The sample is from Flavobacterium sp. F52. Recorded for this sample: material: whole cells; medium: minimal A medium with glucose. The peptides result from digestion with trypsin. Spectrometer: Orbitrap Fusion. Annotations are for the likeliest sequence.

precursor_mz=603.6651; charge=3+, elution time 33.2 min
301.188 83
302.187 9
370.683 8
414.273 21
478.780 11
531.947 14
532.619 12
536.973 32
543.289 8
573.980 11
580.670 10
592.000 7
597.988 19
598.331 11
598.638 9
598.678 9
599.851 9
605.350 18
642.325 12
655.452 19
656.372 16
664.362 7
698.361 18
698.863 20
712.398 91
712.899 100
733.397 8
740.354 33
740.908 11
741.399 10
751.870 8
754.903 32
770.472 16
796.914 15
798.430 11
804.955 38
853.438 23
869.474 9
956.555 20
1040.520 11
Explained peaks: y12++ isotope 712.899, y12++ 712.398, y3 301.188, y14++ 804.955, b7 740.354, y14+++ 536.973, b13++ 754.903, b8 853.438, y4 414.273, y8 956.555, b12++ isotope 698.863, precursor-NH3+++ 597.988, y6 655.452, b12++ 698.361, y7 770.472, y8++ 478.780, y15++ 869.474, int(IWDK) 543.289, b7++ 370.683
ID: AEGKPEQIWDKIIPGK, tentative, 50% / AEGKPEQIWDKILPGK, tentative, 50%